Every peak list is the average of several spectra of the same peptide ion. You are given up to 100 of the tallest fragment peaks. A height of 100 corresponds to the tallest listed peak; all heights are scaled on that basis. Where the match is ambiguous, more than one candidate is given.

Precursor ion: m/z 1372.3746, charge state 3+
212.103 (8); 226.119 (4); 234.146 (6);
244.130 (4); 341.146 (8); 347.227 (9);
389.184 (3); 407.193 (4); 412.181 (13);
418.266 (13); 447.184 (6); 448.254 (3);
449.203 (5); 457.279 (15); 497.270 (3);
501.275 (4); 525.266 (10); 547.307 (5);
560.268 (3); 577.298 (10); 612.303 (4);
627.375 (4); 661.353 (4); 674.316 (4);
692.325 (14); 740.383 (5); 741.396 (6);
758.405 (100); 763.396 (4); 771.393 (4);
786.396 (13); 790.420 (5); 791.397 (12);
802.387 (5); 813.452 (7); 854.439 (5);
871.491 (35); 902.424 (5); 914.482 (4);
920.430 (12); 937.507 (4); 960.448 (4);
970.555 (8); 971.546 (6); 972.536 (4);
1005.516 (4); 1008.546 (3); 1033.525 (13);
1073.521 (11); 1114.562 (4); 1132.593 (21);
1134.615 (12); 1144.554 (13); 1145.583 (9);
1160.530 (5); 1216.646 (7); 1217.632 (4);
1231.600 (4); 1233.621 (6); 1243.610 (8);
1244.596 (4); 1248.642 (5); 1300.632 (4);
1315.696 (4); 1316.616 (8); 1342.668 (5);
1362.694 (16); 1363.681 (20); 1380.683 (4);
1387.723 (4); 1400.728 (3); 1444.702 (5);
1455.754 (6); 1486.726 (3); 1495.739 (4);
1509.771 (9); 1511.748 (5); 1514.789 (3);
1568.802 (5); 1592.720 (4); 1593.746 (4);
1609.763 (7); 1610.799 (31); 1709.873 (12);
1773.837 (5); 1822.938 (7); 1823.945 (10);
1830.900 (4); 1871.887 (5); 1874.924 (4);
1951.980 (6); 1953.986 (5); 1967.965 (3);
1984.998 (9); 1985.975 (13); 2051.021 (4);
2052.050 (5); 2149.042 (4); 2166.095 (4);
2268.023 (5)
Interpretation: FMAQMLTHIAGDKPVTILTATSGDTGAAVAHAFYGLPNVK, probability 90%
Elemental formula: C185H292N48O54S2 | Share of listed intensity explained: 17%
Peak identities:
* 457.279 = y4
* 627.375 = y6
* 771.393 = b14^2
* 790.420 = y7
* 937.507 = y8
* 960.448 = b8
* 1008.546 = y9
* 1073.521 = b9
* 1144.554 = b10
* 1145.583 = y10
* 1216.646 = y11
* 1217.632 = y11 isotope
* 1315.696 = y12
* 1316.616 = b12
* 1400.728 = b28^2
* 1444.702 = b13
* 1514.789 = y15
* 1874.924 = y19
* 1967.965 = b18
* 1984.998 = b39^2
* 2051.021 = b19-18
* 2052.050 = b19-17

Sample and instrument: The sample under study is from Escherichia coli. Fragmentation = HCD.